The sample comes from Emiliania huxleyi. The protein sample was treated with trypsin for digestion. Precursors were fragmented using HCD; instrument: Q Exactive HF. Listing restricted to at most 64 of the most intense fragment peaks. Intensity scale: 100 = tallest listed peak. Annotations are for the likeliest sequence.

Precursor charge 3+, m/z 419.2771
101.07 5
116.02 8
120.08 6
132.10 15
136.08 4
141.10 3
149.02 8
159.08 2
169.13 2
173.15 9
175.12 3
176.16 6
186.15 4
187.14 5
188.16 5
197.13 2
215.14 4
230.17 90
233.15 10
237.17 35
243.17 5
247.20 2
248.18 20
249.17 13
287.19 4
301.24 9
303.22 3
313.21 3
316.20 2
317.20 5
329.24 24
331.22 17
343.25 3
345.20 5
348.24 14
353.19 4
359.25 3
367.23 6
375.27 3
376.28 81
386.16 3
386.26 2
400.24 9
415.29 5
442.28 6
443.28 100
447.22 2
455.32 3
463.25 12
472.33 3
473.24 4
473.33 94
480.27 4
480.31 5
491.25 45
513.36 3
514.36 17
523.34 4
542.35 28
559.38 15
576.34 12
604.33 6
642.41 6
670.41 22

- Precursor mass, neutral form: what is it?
  Result 1254.809 Da; calc: (m/z − 1.00728) × 3.

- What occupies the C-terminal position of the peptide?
  Lysine [K].

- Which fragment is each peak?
  443.28 = b2, 473.33 = y2, 230.17 = cleaved tag, 376.28 = y1, 237.17 = y2(2+), 542.35 = b3, 329.24 = b1, 670.41 = b4, 514.36 = a3, 301.24 = a1, 642.41 = a4, 101.07 = Q immonium, 415.29 = a2, 455.32 = y2-H2O, 359.25 = y1-NH3

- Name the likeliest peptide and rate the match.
  (tmt)-VNVQIPK(tmt)
Match confidence: 0.99